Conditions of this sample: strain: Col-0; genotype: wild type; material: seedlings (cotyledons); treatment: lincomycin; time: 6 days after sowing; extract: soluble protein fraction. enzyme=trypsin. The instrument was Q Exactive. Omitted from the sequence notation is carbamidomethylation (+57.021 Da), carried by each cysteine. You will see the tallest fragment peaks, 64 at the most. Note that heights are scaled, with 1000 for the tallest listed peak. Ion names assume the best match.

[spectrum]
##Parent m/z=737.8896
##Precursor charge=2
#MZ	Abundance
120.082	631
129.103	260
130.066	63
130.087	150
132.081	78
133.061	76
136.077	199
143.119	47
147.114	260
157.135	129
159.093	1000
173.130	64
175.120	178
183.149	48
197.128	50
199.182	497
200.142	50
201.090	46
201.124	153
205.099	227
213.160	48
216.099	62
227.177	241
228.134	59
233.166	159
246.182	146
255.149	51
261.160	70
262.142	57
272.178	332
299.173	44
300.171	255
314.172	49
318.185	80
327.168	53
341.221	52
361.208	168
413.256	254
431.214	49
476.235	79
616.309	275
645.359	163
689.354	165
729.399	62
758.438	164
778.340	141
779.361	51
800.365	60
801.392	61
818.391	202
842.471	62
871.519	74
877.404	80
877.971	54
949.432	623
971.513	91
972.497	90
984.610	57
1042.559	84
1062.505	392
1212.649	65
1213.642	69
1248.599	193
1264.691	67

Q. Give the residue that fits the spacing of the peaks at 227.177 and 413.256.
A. Gap 186.079: tryptophan (W), residue mass 186.079.

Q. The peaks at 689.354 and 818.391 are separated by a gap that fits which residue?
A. Gap of 129.037 observed, consistent with residue mass 129.043 for glutamate (E).

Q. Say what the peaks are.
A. 147.11 is y1; 246.18 is y2; 361.21 is y3; 476.24 is y4; 689.35 is y6; 818.39 is y7; 949.43 is y8; 1062.51 is y9; 1248.60 is y10; 227.18 is b2; 413.26 is b3; 129.10 is y1-H2O; 130.09 is y1-NH3; 800.37 is y7-H2O; 199.18 is a2; 272.18 is int(LW-CO); 300.17 is int(LW); 431.21 is int(WLM); 159.09 is imm(W)

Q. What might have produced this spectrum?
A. LLWLMENVDDVK (confidence 99%)

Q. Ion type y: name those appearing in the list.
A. y1, y2, y3, y4, y6, y7, y8, y9 and y10.

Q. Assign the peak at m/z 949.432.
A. Peak m/z 949.432 -> y8: the last 8 residues (MENVDDVK), charge 1+.

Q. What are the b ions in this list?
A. b2 and b3.

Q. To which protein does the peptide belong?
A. Glycerol kinase (GLPK, Q9M8L4), residues 149 to 160; number of other genes with the same peptide: 2.